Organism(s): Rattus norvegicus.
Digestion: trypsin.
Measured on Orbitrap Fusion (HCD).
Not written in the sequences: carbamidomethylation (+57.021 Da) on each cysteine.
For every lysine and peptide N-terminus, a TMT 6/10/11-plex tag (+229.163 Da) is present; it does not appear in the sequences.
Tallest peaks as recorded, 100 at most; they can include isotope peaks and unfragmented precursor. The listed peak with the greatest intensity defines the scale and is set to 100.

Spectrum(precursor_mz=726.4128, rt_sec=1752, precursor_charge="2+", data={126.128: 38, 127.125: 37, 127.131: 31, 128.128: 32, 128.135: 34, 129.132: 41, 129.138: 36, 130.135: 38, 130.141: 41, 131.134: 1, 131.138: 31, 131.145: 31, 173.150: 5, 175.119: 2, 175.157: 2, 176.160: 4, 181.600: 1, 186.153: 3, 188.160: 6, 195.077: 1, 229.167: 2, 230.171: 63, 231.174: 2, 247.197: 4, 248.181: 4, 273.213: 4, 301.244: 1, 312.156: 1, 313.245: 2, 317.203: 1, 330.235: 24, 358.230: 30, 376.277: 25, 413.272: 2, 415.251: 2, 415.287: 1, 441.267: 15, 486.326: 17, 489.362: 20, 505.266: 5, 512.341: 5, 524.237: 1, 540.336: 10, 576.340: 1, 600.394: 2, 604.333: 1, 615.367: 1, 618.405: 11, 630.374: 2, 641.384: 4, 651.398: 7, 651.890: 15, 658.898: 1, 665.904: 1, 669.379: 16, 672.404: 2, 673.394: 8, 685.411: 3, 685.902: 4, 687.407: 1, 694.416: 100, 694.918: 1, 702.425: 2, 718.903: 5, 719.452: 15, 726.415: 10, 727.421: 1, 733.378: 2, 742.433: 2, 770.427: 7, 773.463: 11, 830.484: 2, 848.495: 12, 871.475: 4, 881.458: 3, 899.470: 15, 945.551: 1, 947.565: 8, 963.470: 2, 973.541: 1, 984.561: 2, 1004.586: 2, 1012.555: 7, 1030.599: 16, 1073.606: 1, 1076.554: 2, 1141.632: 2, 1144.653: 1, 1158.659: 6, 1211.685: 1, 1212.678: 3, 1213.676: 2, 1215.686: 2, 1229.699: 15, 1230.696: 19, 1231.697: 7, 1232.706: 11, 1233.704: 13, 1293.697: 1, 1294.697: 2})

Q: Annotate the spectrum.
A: y1 376.277; y2 489.362; y3 618.405; y4 719.452; y5 848.495; y6 947.565; b1 358.230; b2 505.266; b3 604.333; b4 733.378; b6 963.470; b7 1076.554; y3-18 600.394; y4-17 702.425; y5-18 830.484; y7-64 1030.599; b2-64 441.267; b3-64 540.336; b4-64 669.379; b5-64 770.427; b6-64 899.470; b7-64 1012.555; a1 330.235; a3 576.340; precursor-64^2+ 694.416; precursor^2+ 726.415; tag ion 230.171; reporter 126.128; reporter 127.125; reporter 127.131; reporter 128.128; reporter 128.135; reporter 129.132; reporter 129.138; reporter 130.135; reporter 130.141; reporter 131.134; reporter 131.138; reporter 131.145; tag ion isotope 231.174; precursor-64^2+ isotope 694.918

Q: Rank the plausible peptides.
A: QM[Oxidation]VETELK
Certainty: firm

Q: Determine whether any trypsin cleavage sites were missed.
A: None were missed.

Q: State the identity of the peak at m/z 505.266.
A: The ion observed at m/z 505.266 is b2. It represents the first 2 residues (QM), charge 1+.